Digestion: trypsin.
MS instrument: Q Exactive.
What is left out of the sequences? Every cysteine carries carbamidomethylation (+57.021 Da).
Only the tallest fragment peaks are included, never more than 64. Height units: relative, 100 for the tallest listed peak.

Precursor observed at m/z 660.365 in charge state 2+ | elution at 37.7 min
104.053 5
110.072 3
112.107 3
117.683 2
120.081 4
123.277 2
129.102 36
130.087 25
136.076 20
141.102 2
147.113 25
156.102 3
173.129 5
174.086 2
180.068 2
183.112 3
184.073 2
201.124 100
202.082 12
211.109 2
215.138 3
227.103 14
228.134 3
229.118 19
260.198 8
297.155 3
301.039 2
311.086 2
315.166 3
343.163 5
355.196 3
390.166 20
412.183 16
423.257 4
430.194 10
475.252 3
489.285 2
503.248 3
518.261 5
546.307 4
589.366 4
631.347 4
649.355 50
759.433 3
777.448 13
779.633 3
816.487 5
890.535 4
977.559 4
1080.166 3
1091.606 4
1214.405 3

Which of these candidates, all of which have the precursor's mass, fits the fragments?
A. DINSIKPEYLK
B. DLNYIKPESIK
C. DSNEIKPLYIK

Choice A (DINSIKPEYLK).

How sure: 99%
Labelled peaks:
ion	m/z
y1-H2O	129.102
y1-NH3	130.087
Y immonium	136.076
y1	147.113
NS-CO internal	174.086
NS-H2O internal	184.073
a2	201.124
NS internal	202.082
b2-H2O	211.109
PE internal	227.103
IN internal	228.134
b2	229.118
y2	260.198
a3	315.166
b3	343.163
KPE internal	355.196
PEY internal	390.166
b4-H2O	412.183
y3	423.257
b4	430.194
y8^2+	489.285
PEYL internal	503.248
KPEY internal	518.261
y9^2+	546.307
y5-H2O	631.347
y5	649.355
y6-H2O	759.433
y6	777.448
y7	890.535
y8	977.559
y9	1091.606